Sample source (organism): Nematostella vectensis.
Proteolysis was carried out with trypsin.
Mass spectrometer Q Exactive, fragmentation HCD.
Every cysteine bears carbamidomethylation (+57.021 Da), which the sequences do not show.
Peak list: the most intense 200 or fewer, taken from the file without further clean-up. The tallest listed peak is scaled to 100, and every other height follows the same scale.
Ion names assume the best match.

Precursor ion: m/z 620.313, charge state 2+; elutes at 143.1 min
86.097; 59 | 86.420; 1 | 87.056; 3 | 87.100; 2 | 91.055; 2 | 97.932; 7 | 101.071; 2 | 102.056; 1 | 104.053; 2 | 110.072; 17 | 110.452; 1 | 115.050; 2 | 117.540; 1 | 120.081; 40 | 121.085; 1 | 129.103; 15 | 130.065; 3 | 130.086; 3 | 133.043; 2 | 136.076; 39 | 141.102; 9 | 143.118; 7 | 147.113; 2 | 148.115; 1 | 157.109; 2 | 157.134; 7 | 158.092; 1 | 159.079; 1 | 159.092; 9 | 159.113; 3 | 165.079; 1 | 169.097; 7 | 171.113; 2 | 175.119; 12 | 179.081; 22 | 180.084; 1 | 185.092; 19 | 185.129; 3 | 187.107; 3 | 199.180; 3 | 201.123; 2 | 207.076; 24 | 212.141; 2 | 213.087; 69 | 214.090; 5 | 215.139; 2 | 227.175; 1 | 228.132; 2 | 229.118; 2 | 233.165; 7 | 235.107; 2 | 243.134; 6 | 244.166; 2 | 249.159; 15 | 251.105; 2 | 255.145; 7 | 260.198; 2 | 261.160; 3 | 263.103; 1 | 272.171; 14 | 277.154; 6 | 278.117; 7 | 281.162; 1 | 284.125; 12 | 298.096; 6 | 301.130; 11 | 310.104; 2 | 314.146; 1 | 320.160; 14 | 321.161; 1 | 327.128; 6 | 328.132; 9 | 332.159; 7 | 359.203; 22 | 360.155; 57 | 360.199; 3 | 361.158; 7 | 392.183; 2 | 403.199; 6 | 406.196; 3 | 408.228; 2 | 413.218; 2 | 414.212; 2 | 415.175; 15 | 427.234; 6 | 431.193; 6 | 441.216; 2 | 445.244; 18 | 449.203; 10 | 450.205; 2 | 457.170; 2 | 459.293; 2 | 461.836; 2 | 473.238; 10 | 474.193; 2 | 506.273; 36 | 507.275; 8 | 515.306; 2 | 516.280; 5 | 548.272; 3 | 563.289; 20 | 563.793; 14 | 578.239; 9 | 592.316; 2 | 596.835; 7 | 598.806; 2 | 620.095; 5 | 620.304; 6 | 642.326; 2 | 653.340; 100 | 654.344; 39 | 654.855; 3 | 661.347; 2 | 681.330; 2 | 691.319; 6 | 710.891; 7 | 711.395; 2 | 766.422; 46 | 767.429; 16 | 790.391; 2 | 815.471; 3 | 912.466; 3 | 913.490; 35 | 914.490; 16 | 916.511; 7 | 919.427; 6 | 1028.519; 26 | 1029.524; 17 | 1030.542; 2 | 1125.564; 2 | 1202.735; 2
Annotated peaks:
y1 +R	175.119
y2 +P	272.171
y3 +S	359.203
y4 +F	506.273
y5 +F	653.340
y6 +I	766.422
y7 +F	913.490
y8 +D	1028.519
y9 +P	1125.564
y9++	563.289
b1 +[+43.0058]-A	115.050
b3 +PD	327.128
b4 +F	474.193
y1-H2O	157.109
y1-NH3	158.092
y2-NH3	255.145
a1	87.056
int SP	185.092
int PD	213.087
int FI-CO	233.165
int FS	235.107
int FI	261.160
int DF	263.103
int FSP	332.159
int PDF	360.155
int FIF	408.228
int PDFI	473.238
int PDFIF	620.304
imm L/I	86.097
imm F	120.081
imm L/I M+1	87.100
imm F M+1	121.085
int PD M+1	214.090
int PDF M+1	361.158
y4 M+1	507.275
y9++ M+1	563.793
y5 M+1	654.344
y6 M+1	767.429
y7 M+1	914.490
y8 M+1	1029.524
Best match: [+43.0058]-APDFIFFSPR
P(correct): 0.90
Runners-up: none found
Mods: carbamylation on the N-terminus
Chemical formula: C60H82N14O15
Share of listed intensity explained: 61%
Bonds covered: 9 of 9
Protein match: FERM domain-containing protein (NEMVEDRAFT_v1g247943, A7SXF9)
Organism: Nematostella vectensis
Order taken from the database: none